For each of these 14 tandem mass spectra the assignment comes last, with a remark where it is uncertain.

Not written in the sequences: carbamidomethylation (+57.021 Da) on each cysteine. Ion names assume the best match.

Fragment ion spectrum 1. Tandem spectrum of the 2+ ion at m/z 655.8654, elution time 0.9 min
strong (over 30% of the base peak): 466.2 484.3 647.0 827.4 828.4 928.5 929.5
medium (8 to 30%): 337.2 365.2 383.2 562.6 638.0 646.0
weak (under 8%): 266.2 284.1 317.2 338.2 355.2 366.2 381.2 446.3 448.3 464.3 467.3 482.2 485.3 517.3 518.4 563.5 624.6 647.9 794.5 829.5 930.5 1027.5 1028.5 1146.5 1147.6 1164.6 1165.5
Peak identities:
mz,ion
647.0,parent-H2O^2
827.4,y_8
928.5,y_9
929.5,y_9 M+1
828.4,y_8 M+1
466.2,b_5-H2O
484.3,b_5
365.2,b_4-H2O
383.2,b_4
1164.6,b_12
284.1,b_3
467.3,b_5-H2O M+1
1146.5,b_12-H2O
266.2,b_3-H2O
517.3,y_5
1165.5,b_12 M+1
485.3,b_5 M+1
1027.5,y_10
355.2,a_4
366.2,b_4-H2O M+1
317.2,y_3
1028.5,y_10 M+1
794.5,b_8
446.3,y_4
518.4,y_5 M+1
Match: [+26.0157]-VGTVTPNVAEAVK (confidence 0.80)

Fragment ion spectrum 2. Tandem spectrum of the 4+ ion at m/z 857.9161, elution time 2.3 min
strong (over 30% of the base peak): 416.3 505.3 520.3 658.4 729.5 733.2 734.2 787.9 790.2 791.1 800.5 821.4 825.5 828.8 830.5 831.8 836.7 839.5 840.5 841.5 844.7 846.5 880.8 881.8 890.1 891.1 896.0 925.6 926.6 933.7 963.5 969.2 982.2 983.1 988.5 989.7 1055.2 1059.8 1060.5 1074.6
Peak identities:
mz,ion
925.6,y_17^2
982.2,y_18^2
825.5,b_15^2
505.3,b_4
963.5,b_8
890.1,y_16^2
729.5,y_6
830.5,y_7
416.3,y_3
658.4,y_5
988.5,y_9
Match: FDEIPDFVQFAGVLADCTLAETGTTAELLQR at M+1 (confidence 0.80); alternatively FDEIPDFVQ[+0.9840]FAGVLADCTLAETGTTAELLQR (confidence 0.05)
A deamidated peptide is hard to tell from a heavier isotope of the unmodified one.

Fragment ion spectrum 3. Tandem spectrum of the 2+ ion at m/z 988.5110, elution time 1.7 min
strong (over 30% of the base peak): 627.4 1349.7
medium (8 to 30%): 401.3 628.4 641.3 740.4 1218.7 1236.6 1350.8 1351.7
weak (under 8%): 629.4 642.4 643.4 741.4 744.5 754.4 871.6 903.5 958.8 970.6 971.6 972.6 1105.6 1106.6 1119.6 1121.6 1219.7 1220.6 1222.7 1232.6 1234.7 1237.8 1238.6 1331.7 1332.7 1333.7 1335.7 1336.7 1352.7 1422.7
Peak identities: none made
Match: unknown

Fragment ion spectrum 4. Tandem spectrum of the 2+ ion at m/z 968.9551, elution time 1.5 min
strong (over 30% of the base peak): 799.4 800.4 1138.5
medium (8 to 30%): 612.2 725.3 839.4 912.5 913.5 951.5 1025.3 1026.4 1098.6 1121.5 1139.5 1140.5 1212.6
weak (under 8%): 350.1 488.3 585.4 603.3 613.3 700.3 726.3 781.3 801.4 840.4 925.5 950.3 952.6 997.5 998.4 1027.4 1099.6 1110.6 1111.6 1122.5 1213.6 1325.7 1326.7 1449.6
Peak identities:
mz,ion
799.4,y_7
1138.5,b_9
800.4,y_7 M+1
1139.5,b_9 M+1
1025.3,b_8
912.5,y_8
1026.4,b_8 M+1
612.2,b_5
839.4,b_7
913.5,y_8 M+1
725.3,b_6
1212.6,y_10
1098.6,y_9
1121.5,b_9-NH3
488.3,y_4
1325.7,y_11
1213.6,y_10 M+1
585.4,y_5-H2O
840.4,b_7 M+1
1099.6,y_9 M+1
613.3,b_5 M+1
1122.5,b_9-NH3 M+1
1110.6,a_9
1326.7,y_11 M+1
726.3,b_6 M+1
1449.6,b_12
350.1,b_3
603.3,y_5
Match: HN[-17.0265]DFDLNWIPVDAIER (confidence 0.70)

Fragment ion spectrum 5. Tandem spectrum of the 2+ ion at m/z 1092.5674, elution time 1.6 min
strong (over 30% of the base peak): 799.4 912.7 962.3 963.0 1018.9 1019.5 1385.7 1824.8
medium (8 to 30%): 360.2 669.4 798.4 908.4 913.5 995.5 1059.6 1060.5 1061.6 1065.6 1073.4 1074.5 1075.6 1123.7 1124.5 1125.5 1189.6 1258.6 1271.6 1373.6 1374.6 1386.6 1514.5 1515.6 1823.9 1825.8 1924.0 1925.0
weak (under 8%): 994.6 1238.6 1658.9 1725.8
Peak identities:
mz,ion
799.4,b_8
1824.8,b_17
1385.7,y_12
1060.5,y_9
1924.0,b_18
1825.8,b_17 M+1
913.5,y_8
1515.6,b_14
1124.5,b_11
798.4,y_7
995.5,b_10
1125.5,b_11 M+1
1189.6,y_10
669.4,y_6
1271.6,b_12
1925.0,b_18 M+1
1061.6,y_9 M+1
360.2,y_3
1658.9,y_15
1725.8,b_16
Match: AILVESGQ[+0.9840]PVEFDEPLVVIE (confidence 0.95)
Modifications: deamidation on Q8
Molecular formula: C100H158N20O34
Precursor mass error: -2.1 ppm
Explained intensity: 46%
Bonds covered: 10 of 19

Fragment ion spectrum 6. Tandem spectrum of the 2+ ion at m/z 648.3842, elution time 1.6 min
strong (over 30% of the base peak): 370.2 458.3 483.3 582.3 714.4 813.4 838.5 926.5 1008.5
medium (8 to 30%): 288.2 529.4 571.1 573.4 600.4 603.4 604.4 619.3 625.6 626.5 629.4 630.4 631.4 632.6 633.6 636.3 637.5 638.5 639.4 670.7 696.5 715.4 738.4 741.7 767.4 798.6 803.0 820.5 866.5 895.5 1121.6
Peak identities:
mz,ion
714.4,y_7
813.4,y_8
582.3,b_5
926.5,y_9
458.3,y_4
483.3,b_4
1008.5,b_10
370.2,b_3
838.5,b_8
767.4,b_7
529.4,y_5
639.4,parent-H2O^2
288.2,y_2
600.4,y_6
1121.6,b_11
715.4,y_7 M+1
820.5,b_8-H2O
895.5,b_9
571.1,y_11^2
696.5,b_6
Match: [+42.0106]-LDVLVNAAGILR (confidence 0.90)
Modifications: acetylation on the N-terminus
Molecular formula: C58H102N16O17
Precursor mass error: -5.4 ppm
Explained intensity: 69%
Bonds covered: 10 of 11

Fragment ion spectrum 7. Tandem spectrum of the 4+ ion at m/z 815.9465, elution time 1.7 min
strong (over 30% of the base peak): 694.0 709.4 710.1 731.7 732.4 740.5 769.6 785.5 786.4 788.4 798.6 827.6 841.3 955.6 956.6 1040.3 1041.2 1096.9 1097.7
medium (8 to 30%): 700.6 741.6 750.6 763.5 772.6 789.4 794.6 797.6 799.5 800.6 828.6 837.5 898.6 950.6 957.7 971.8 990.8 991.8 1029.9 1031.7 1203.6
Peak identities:
mz,ion
955.6,y_9
1040.3,b_20^2
1096.9,b_21^2
740.5,y_6
956.6,y_9 M+1
827.6,y_7
741.6,y_6 M+1
898.6,y_8
990.8,b_19^2
950.6,y_27^3
828.6,y_7 M+1
Match: LVAQNPVSYNFHVPLADGGVLLGASPELLLR at M+1 (confidence 0.65); alternatively LVAQN[+0.9840]PVSYNFHVPLADGGVLLGASPELLLR (confidence 0.05); alternatively LVAQNPVSYN[+0.9840]FHVPLADGGVLLGASPELLLR (confidence 0.05); alternatively LVAQ[+0.9840]NPVSYNFHVPLADGGVLLGASPELLLR (confidence 0.05)

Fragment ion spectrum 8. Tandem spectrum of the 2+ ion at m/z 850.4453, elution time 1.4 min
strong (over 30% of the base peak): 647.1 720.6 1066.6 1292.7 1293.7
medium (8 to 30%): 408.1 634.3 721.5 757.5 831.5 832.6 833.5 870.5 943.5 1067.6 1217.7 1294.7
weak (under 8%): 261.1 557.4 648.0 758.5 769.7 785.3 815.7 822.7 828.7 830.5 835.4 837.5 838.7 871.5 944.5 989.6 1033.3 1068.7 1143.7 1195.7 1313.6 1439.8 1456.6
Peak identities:
mz,ion
720.6,y_13^2
1292.7,y_12
647.1,y_12^2
1293.7,y_12 M+1
1066.6,y_10
1067.6,y_10 M+1
408.1,b_3
757.5,y_7
634.3,b_5
870.5,y_8
943.5,b_8
1143.7,b_10
261.1,b_2
557.4,y_5
830.5,b_7
758.5,y_7 M+1
944.5,b_8 M+1
1195.7,y_11
1313.6,b_12
871.5,y_8 M+1
Match: MEFPEPVISIAVE[+14.0157]PK (confidence 0.90)
Modifications: methylation on E13
Molecular formula: C79H126N16O23S
Precursor mass error: -8.3 ppm
Explained intensity: 72%
Bonds covered: 8 of 14

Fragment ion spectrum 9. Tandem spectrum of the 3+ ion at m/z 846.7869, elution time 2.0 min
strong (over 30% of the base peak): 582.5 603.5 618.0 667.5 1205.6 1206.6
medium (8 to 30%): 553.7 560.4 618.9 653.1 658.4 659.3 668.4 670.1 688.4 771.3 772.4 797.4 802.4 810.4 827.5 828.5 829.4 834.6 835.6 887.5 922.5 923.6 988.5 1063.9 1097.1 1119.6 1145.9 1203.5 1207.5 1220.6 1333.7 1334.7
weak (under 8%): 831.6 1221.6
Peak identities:
mz,ion
1205.6,y_10
667.5,b_13^2
618.0,b_12^2
1206.6,y_10 M+1
603.5,y_10^2
582.5,b_11^2
1333.7,b_13
922.5,y_8
1334.7,b_13 M+1
1063.9,y_20^2
835.6,y_7
658.4,b_13-H2O^2
653.1,y_11^2
797.4,b_7
688.4,y_6 or y_12^2
Match: [+42.0106]-LQESSPLPVLGAVPWSFDLIATR (confidence 0.35)

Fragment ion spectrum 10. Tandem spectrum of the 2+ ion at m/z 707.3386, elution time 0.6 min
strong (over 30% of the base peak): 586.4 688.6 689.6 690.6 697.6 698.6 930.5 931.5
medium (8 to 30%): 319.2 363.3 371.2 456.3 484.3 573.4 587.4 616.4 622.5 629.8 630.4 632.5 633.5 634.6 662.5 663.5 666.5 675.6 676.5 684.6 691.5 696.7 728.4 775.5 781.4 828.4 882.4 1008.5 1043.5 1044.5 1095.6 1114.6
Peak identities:
mz,ion
930.5,y_9
698.6,parent-H2O^2
586.4,y_6
931.5,y_9 M+1
1043.5,y_10
484.3,b_5
622.5,y_12^2
371.2,b_4
319.2,y_3
1095.6,b_11
587.4,y_6 M+1
1114.6,y_11
456.3,a_5
1044.5,y_10 M+1
828.4,b_8
Match: VAEAIN[+0.9840]NDPAVGDK (confidence 0.45); alternatively VAEAINN[+0.9840]DPAVGDK (confidence 0.40)
These differ only in where the modification sits.

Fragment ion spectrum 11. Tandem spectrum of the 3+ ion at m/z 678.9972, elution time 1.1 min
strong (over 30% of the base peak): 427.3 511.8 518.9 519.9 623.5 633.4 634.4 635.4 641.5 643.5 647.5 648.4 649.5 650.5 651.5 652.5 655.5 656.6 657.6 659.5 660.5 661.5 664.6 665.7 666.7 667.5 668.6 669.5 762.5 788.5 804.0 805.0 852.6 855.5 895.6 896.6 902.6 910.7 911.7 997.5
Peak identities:
mz,ion
997.5,b_10
649.5,y_11^2 or y_5
805.0,y_14^2
896.6,b_16^2
855.5,y_15^2
427.3,b_4
623.5,b_6
Match: LVITPVDGSDPYEEM[+31.9898]IPK (confidence 0.35)

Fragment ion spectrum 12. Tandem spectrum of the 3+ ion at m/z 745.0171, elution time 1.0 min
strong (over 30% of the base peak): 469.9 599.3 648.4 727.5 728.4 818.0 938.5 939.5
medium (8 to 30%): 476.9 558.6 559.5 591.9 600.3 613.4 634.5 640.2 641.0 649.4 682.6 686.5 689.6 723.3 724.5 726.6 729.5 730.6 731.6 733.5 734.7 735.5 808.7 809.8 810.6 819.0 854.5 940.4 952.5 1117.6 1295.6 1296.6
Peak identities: none made
Match: none found

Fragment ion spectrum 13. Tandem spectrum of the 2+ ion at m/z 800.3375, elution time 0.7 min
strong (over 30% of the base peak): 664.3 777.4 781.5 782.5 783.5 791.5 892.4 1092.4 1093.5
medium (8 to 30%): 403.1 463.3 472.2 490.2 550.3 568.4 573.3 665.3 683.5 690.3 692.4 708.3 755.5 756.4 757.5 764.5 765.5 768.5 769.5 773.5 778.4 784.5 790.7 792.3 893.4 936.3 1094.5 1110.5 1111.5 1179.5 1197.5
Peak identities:
mz,ion
791.5,parent-H2O^2
664.3,y_7
892.4,y_9
777.4,y_8
490.2,b_5
550.3,y_6
778.4,y_8 M+1
472.2,b_5-H2O
1110.5,y_10
893.4,y_9 M+1
403.1,b_4
1197.5,y_11
665.3,y_7 M+1
692.4,y_13^2
708.3,b_6
683.5,y_13-H2O^2
1179.5,y_11-H2O
690.3,b_6-H2O
463.3,y_5
936.3,b_8
1111.5,y_10 M+1
Match: TDADSW[+31.9898]DINSSAGTK (confidence 0.90)
Modifications: dioxidation on W6
Molecular formula: C64H98N18O30
Precursor mass error: -5.7 ppm
Explained intensity: 44%
Bonds covered: 8 of 14

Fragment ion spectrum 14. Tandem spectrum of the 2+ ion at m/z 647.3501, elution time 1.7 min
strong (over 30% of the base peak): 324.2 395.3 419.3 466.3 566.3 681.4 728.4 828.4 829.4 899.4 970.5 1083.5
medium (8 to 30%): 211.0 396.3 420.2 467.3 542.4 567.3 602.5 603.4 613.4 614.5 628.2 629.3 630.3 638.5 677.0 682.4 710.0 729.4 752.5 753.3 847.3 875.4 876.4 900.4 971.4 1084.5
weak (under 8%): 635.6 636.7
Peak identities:
mz,ion
828.4,y_6
899.4,y_7
466.3,b_5
395.3,b_4
419.3,y_3
681.4,y_5
970.5,y_8
566.3,y_4
728.4,b_7
829.4,y_6 M+1
324.2,b_3
1083.5,y_9
900.4,y_7 M+1
875.4,b_8
613.4,b_6
971.4,y_8 M+1
211.0,b_2
1084.5,y_9 M+1
729.4,b_7 M+1
682.4,y_5 M+1
876.4,b_8 M+1
542.4,y_9^2
467.3,b_5 M+1
638.5,parent-H2O^2
567.3,y_4 M+1
420.2,y_3 M+1
614.5,b_6 M+1
396.3,b_4 M+1
Match: [+26.0157]-ALLAAFDFPFR (confidence 0.90)
Modifications: an acetaldehyde adduct on the N-terminus
Precursor mass error: -4.7 ppm
Explained intensity: 88%
Bonds covered: 7 of 10

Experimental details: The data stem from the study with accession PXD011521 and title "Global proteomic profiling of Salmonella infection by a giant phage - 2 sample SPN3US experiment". The protease here was trypsin. The instrument used was LTQ Orbitrap Velos. Fragment masses are of low resolution, good to about 0.5 m/z.